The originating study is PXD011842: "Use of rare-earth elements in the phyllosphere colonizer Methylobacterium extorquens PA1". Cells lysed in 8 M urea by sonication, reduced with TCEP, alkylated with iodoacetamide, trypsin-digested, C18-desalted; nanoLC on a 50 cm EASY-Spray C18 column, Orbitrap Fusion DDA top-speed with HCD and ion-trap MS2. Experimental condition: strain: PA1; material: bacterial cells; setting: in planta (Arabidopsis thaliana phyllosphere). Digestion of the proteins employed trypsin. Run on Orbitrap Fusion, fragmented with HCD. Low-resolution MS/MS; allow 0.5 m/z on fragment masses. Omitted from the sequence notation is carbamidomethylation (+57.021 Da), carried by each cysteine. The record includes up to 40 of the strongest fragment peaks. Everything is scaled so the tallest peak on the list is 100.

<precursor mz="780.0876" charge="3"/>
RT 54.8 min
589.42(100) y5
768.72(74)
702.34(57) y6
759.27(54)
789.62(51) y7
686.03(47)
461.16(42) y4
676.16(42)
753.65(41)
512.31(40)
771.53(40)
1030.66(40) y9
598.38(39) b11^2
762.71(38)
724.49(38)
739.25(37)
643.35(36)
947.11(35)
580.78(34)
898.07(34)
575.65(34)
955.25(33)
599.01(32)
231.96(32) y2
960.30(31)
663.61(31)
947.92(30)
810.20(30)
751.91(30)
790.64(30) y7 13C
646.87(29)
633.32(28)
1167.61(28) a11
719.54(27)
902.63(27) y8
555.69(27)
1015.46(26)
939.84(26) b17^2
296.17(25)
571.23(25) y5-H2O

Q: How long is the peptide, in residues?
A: 21 residues long.

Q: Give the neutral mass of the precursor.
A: 2337.241 Da, obtained as 3 × (m/z − 1.00728).

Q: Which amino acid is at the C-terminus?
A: Arginine, i.e. R.

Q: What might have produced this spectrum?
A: IGARPISDEQQLQLSIQTQGR, probability 99%

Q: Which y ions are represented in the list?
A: y2, y4, y5, y6, y7, y8 and y9.

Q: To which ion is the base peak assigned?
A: m/z 589.42 represents y5, namely the last 5 residues (QTQGR), charge 1+.

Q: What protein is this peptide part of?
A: Efflux pump membrane transporter (KEC54_06495, A0AAX3WI22), residues 221 to 241; number of other genes with the same peptide: 1.

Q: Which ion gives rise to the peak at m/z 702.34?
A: m/z 702.34 is labelled y6, which refers to the last 6 residues (IQTQGR), charge 1+.